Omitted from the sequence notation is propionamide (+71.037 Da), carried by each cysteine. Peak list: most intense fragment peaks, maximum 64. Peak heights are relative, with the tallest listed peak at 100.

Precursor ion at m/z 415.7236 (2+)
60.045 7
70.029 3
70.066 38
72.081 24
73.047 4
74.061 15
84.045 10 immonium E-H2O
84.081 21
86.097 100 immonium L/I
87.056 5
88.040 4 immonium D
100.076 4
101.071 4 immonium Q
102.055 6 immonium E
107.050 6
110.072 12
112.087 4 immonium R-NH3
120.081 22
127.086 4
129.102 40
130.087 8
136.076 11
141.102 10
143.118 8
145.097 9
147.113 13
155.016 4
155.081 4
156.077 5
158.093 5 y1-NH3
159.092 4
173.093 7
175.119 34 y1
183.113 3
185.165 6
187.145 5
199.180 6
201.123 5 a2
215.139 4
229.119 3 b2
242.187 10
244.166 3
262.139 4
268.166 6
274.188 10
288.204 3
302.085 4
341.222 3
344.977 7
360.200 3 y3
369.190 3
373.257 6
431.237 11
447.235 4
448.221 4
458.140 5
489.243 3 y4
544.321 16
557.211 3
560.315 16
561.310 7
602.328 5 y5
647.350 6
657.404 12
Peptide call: LDLEGQR (probable, 90%)
Mods: none; Elemental formula: C34H59N11O13; Theoretical neutral mass: 829.4294 Da; Share of listed intensity explained: 29%; Bond coverage: 4 of 6; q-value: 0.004; Source protein: A-kinase anchor protein 9 (AKAP9, Q99996); Protein's organism: Homo sapiens; Measured neutral mass: 829.433 Da; Order not fixed by the main ion series: L1-D2, G5-Q6

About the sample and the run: The sample was sourced from Homo sapiens. Whole-cell lysates of DIPG cells immunoprecipitated with anti-Flag affinity gel, eluates run on SDS-PAGE, Coomassie-stained bands excised, in-gel digested and analysed by LC-MS/MS on a Q Exactive HF; database search against human UniProt at 1% FDR. Conditions of this sample: material: anti-Flag immunoprecipitate from whole-cell lysate; extract: Flag affinity pull-down, SDS-PAGE gel bands. Proteins were subjected to digestion with trypsin. Fragmentation by HCD; spectra measured on Q Exactive HF.